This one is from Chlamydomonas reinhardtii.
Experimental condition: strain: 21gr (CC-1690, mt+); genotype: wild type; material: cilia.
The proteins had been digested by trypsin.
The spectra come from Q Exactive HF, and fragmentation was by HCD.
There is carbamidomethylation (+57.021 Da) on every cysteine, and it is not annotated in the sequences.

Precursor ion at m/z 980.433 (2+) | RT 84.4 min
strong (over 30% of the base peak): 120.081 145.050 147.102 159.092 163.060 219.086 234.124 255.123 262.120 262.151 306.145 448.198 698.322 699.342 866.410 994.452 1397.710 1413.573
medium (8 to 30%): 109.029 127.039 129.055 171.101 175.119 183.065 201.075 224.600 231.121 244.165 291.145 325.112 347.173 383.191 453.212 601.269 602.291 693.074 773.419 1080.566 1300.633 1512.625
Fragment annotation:
mz,ion
120.081,imm. F
159.092,imm. W
175.119,y1
234.124,a2
262.120,b2
262.151,y2
448.198,b3
601.269,y5
698.322,y6
866.410,y8
First choice: NFWVCMQQPAPHSDSR - 0.99
Monoisotopic mass: 1958.8516 Da | Share of listed intensity explained: 36% | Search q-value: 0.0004 | Protein: Dynein regulatory complex subunit 7 (CHLRE_14g612700v5, A0A2K3CXC4) | Location: 971-986 | Organism: Chlamydomonas reinhardtii | Stretches of unproven order: N1-F2, V4-Q8, P9-A10, H12-D14